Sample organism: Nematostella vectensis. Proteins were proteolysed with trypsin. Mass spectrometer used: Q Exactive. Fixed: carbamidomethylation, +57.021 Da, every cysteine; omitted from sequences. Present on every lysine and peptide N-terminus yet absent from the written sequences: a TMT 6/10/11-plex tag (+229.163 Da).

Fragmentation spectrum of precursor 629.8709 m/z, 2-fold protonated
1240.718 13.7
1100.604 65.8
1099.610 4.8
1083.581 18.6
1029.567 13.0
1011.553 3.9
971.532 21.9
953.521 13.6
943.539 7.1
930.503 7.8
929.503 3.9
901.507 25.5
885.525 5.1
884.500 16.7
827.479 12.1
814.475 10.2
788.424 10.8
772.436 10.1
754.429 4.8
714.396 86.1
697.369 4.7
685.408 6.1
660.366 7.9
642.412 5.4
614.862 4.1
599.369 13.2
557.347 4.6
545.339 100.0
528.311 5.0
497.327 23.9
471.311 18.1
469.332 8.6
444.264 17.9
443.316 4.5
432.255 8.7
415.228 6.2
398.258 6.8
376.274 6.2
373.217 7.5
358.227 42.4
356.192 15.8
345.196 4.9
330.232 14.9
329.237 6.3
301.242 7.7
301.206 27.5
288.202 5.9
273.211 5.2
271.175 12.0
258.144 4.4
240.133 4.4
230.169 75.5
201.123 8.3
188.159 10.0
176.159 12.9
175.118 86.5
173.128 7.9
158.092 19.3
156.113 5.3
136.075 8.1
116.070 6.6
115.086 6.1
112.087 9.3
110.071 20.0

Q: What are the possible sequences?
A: QLQDLGSLR
Confidence: 99%

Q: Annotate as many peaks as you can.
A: [(175.118, "y1"), (288.202, "y2"), (432.255, "y4"), (545.339, "y5"), (660.366, "y6"), (788.424, "y7"), (901.507, "y8"), (358.227, "b1"), (471.311, "b2"), (599.369, "b3"), (714.396, "b4"), (827.479, "b5"), (884.500, "b6"), (971.532, "b7"), (158.092, "y1-NH3"), (271.175, "y2-NH3"), (415.228, "y4-NH3"), (528.311, "y5-NH3"), (697.369, "b4-NH3"), (953.521, "b7-H2O"), (330.232, "a1"), (443.316, "a2"), (943.539, "a7"), (173.128, "int(SL-CO)"), (201.123, "int(SL)"), (240.133, "int(LGS-H2O)"), (258.144, "int(LGS)"), (112.087, "imm R-NH3"), (230.169, "whole tag")]

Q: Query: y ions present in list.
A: y1, y2, y4, y5, y6, y7 and y8.